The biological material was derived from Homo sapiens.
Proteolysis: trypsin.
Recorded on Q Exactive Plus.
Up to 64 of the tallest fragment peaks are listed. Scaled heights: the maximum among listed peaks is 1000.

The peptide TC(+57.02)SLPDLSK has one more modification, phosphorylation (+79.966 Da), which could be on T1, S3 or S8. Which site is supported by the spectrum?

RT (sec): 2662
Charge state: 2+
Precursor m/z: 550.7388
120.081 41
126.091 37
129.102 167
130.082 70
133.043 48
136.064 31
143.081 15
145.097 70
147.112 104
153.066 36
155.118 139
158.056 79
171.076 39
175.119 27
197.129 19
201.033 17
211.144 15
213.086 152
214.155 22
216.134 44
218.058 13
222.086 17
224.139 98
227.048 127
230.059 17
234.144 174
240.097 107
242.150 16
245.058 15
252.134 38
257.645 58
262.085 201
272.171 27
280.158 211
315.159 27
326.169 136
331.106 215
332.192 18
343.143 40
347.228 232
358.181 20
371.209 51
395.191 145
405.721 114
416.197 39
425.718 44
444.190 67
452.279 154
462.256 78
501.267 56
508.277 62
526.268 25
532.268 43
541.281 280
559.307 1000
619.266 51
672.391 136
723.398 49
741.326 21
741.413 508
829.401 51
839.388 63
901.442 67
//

The site is S3: TC(+57.02)S(+79.97)LPDLSK. b2 at 262.085 and y7 at 839.388 will fit S3 but will not fit T1. Compatible with y5^2 at 280.158, y3 at 347.228 and y5 at 559.307: S3. Not compatible: S8.

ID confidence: 99%
Peak assignments:
m/z 129.10: y1-H2O
m/z 133.04: imm C(cam)
m/z 147.11: y1
m/z 211.14: int. LP
m/z 213.09: int. PD
m/z 216.13: y2-H2O
m/z 234.14: y2
m/z 262.09: b2
m/z 280.16: y5^2
m/z 326.17: int. LPD
m/z 331.11: b3-H3PO4
m/z 347.23: y3
m/z 371.21: y7-H3PO4^2
m/z 444.19: b4-H3PO4
m/z 462.26: y4
m/z 559.31: y5
m/z 672.39: y6
m/z 741.41: y7-H3PO4
m/z 839.39: y7
m/z 901.44: y8-H3PO4